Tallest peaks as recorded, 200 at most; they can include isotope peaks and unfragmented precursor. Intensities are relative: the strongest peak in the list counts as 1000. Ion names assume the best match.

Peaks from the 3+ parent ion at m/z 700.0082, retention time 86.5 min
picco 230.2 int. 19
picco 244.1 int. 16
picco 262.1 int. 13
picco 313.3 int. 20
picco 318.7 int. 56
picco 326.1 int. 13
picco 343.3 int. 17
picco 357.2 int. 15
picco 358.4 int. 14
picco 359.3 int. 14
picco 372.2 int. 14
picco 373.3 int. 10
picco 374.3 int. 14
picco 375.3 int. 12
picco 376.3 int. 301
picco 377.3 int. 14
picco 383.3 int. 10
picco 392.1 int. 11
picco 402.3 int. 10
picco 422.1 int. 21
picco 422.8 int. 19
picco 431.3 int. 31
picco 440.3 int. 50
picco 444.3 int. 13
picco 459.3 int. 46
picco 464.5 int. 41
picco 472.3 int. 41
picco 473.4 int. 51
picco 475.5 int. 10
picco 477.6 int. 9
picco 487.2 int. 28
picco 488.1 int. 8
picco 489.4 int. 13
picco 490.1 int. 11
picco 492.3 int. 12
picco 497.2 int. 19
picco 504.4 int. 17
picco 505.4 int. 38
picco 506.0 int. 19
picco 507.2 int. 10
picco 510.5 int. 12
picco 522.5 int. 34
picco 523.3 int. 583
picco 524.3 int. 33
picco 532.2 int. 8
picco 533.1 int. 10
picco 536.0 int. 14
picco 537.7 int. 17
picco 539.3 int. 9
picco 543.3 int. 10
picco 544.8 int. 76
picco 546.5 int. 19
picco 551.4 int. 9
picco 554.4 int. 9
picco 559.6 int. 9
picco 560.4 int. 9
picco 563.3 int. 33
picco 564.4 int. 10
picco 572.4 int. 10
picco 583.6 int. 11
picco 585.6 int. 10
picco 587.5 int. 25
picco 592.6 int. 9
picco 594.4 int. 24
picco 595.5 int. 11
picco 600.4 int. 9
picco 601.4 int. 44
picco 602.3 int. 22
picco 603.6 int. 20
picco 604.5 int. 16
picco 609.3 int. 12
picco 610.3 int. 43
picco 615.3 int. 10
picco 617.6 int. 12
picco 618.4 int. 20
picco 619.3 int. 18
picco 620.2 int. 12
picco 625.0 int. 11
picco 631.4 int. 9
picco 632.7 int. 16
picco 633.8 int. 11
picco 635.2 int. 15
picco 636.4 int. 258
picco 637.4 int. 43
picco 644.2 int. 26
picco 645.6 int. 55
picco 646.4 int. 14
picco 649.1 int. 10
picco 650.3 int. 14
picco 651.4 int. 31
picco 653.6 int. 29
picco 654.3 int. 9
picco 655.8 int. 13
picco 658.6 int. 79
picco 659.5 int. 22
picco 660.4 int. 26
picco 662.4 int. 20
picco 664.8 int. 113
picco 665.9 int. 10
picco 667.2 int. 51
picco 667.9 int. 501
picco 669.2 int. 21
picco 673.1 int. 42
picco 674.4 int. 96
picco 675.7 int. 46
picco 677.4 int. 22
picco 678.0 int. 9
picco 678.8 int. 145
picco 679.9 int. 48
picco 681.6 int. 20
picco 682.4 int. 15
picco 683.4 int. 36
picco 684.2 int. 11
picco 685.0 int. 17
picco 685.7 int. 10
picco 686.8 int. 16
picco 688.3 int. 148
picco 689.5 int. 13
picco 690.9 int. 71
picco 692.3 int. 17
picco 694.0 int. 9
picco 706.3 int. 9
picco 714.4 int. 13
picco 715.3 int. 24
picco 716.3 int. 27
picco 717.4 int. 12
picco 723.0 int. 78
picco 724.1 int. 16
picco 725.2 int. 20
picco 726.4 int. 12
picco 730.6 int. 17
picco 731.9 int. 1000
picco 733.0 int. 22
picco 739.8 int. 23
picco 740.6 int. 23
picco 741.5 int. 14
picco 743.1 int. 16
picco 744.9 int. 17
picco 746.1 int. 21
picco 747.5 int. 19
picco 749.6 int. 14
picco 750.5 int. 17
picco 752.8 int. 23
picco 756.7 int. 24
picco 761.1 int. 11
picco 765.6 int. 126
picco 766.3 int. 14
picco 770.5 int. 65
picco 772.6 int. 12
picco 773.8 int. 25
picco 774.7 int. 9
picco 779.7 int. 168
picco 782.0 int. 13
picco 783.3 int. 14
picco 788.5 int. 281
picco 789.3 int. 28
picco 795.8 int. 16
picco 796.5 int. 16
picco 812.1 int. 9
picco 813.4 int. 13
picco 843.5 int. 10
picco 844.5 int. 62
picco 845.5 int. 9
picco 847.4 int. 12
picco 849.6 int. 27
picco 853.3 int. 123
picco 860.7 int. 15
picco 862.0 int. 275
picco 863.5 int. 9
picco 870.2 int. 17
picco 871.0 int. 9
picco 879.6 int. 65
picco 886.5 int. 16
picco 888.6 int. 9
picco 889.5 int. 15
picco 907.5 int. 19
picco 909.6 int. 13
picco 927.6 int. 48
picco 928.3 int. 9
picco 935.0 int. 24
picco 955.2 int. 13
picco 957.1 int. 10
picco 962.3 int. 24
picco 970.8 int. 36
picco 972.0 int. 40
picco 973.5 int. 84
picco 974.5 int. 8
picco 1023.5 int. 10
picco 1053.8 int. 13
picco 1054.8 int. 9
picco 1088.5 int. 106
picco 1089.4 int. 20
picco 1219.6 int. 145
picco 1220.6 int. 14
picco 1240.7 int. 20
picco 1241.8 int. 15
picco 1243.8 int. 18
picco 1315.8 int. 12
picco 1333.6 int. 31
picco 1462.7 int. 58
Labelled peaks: y3++ (318.7); y1 (376.3); y1 isotope (377.3); y5++ (440.3); b2 (472.3); y2-H2O (505.4); y2 (523.3); y2 isotope (524.3); b7++ (544.8); y7++ (563.3); b3 (601.4); b3 isotope (602.3); b8++ (610.3); y3 (636.4); y3 isotope (637.4); a4 (688.3); b10++ (731.9); y4 (765.6); b11-H2O++ (779.7); b11++ (788.5); b5 (844.5); b5 isotope (845.5); b12++ (862.0); y5 (879.6); b6 (973.5); b6 isotope (974.5); b7 (1088.5); b7 isotope (1089.4); b8 (1219.6); b8 isotope (1220.6); b9 (1333.6); b10 (1462.7)
Sequence: [TMT6plex]-LEEDQEDMNELM[Oxidation]K[TMT6plex]
Match confidence: 0.99
Runners-up: -
PTMs: a TMT 6/10/11-plex tag on the N-terminus, oxidation on M12 and a TMT 6/10/11-plex tag on K13 | Mass error: +0.8 ppm | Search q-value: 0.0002 | From protein: Unconventional myosin-XVIIIa (MYO18A, Q92614) | Protein positions: 1748-1760 | Protein's organism: Homo sapiens | Order not shown by the fragments: L1-E2, D4-Q5

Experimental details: Sample: Homo sapiens. Protease: trypsin. MS2 spectra: CID, acquired on Orbitrap Fusion Lumos. Fragment m/z values are accurate only to about 0.5.